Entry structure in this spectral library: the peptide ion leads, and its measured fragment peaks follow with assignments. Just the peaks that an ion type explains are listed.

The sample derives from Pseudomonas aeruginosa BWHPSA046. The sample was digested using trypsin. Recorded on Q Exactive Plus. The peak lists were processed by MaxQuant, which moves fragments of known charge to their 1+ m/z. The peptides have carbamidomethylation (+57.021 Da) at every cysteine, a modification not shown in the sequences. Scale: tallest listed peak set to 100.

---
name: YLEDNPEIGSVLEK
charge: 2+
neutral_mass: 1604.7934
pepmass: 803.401
mz_array: [971.540,249.160,136.076,277.155,632.365,129.102,1200.610,1329.644,745.446,1085.589,147.113,130.086,521.227,856.467]
intensity_array: [100,60,58,33,33,25,22,21,15,14,8,8,7,6]
annotation: ["y(9)","a(2)","imm Y","b(2)","y(6)","y(1)-H2O","y(11)","y(12)","y(7)","y(10)","y(1)","y(1)-NH3","b(4)","y(8)-H2O"]
Certainty: firm, 99%

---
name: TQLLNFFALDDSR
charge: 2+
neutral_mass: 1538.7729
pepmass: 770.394
mz_array: [230.113,1084.500,1197.579,823.394,343.198,970.456,262.151,1310.669,120.081,676.327,175.119,377.181,212.104,228.134,227.177,199.181,492.208]
intensity_array: [100,66,57,54,39,37,35,34,26,19,13,9,8,7,6,5,5]
annotation: ["b(2)","y(9)","y(10)","y(7)","b(3)","y(8)","y(2)","y(11)","imm F","y(6)","y(1)","y(3)","b(2)-H2O","int LN","int LL","int LL-CO","y(4)"]
Certainty: firm, 99%

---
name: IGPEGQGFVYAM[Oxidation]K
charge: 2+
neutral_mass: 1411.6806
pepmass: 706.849
mz_array: [1242.579,1016.484,831.402,1178.584,528.249,952.484,284.124,136.076,1299.604,129.102,767.404,464.253,294.149,120.081,365.185,1145.524,101.072,147.113,143.118,171.113,301.189,774.376]
intensity_array: [100,51,48,35,33,30,28,28,28,22,16,13,13,13,11,10,9,9,8,7,7,6]
annotation: ["y(11)","y(9)","y(7)","y(11)-CH4SO","y(4)","y(9)-CH4SO","int GPE","imm Y","y(12)","y(1)-H2O","y(7)-CH4SO","y(4)-CH4SO","y(2)","imm F","y(3)","y(10)","imm Q","y(1)","a(2)","b(2)","y(3)-CH4SO","y(6)"]
Certainty: firm, 99%

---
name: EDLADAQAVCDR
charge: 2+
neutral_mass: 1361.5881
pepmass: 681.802
mz_array: [934.406,819.380,1005.447,620.283,245.077,748.339,175.120,450.178,358.161,549.249,411.187,340.153,227.068,300.156,158.093,526.212,101.072,217.082,157.134,185.129]
intensity_array: [100,72,54,52,52,46,31,27,23,19,16,15,11,10,7,7,7,6,4,4]
annotation: ["y(8)","y(7)","y(9)","y(5)","b(2)","y(6)","y(1)","y(3)","b(3)","y(4)","b(4)-H2O","b(3)-H2O","b(2)-H2O","int DLA","y(1)-NH3","b(5)-H2O","imm Q","a(2)","int LA-CO","int LA"]
Certainty: firm, 99%